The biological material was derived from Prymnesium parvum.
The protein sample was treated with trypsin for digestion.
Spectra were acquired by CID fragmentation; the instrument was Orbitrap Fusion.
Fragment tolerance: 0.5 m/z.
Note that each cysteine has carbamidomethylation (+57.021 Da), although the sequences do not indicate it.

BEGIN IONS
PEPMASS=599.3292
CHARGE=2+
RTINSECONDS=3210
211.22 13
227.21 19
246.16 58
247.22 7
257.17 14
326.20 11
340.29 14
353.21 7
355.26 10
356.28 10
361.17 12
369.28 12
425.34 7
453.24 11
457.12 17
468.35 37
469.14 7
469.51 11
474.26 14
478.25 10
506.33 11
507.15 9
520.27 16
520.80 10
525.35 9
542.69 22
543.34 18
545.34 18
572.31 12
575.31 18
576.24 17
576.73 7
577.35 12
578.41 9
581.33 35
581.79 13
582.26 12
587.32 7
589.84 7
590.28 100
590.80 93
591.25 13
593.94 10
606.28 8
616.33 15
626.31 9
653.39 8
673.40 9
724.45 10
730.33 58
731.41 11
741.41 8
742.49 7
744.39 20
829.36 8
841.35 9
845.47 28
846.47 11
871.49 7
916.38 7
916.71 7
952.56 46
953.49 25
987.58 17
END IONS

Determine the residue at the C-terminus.
Arginine (R)

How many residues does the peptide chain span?
It contains 12 residues.

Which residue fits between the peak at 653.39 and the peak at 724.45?
Gap 71.06: alanine (A), residue mass 71.04.

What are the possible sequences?
LPAATQAAIDAR
ID confidence: 0.99

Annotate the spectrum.
211.22 b2; 246.16 y2; 353.21 b4; 361.17 y3; 474.26 y4; 545.34 y5; 590.28 prec-H2O++; 616.33 y6; 653.39 b7; 724.45 b8; 744.39 y7; 845.47 y8; 846.47 y8 isotope; 916.38 y9; 952.56 b10; 953.49 b10 isotope; 987.58 y10

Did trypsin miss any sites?
No.

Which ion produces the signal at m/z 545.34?
The peak at m/z 545.34 is y5: the last 5 residues (AIDAR), charge 1+.

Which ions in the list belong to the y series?
y2, y3, y4, y5, y6, y7, y8, y9 and y10.